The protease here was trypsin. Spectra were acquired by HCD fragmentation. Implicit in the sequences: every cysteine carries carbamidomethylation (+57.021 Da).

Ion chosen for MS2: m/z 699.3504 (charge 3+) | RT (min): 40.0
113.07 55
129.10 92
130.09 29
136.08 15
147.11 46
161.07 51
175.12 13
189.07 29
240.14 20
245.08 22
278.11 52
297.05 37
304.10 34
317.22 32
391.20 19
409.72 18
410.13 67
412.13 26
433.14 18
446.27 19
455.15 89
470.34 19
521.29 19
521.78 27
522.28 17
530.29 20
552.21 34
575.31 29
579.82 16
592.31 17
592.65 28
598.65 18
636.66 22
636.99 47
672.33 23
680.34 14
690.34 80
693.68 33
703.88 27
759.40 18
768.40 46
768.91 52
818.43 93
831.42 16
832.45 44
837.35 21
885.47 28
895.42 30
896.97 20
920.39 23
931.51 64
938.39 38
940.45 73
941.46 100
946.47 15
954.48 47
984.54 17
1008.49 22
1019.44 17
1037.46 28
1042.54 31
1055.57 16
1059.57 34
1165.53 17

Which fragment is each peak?
147.11 -> y1, 317.22 -> y3, 446.27 -> y4, 575.31 -> y5, 690.34 -> y6, 818.43 -> y7, 409.72 -> y7^2+, 931.51 -> y8, 1059.57 -> y9, 530.29 -> y9^2+, 579.82 -> y10^2+, 703.88 -> y12^2+, 768.40 -> y13^2+, 832.45 -> y14^2+, 896.97 -> y15^2+, 954.48 -> y16^2+, 636.66 -> y16^3+, 680.34 -> y17^3+, 189.07 -> b2, 304.10 -> b3, 433.14 -> b4, 837.35 -> b7, 938.39 -> b8, 1037.46 -> b9, 1165.53 -> b10, 129.10 -> y1-H2O, 130.09 -> y1-NH3, 672.33 -> y6-H2O, 1042.54 -> y9-NH3, 521.29 -> y9-H2O^2+, 521.78 -> y9-NH3^2+, 759.40 -> y13-H2O^2+, 920.39 -> b8-H2O, 161.07 -> a2, 693.68 -> prec-NH3^3+, 245.08 -> internal DE, 636.99 -> y16^3+ isotope, 768.91 -> y13^2+ isotope

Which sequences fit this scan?
GMDEKEFTVQIKDEEGLK, high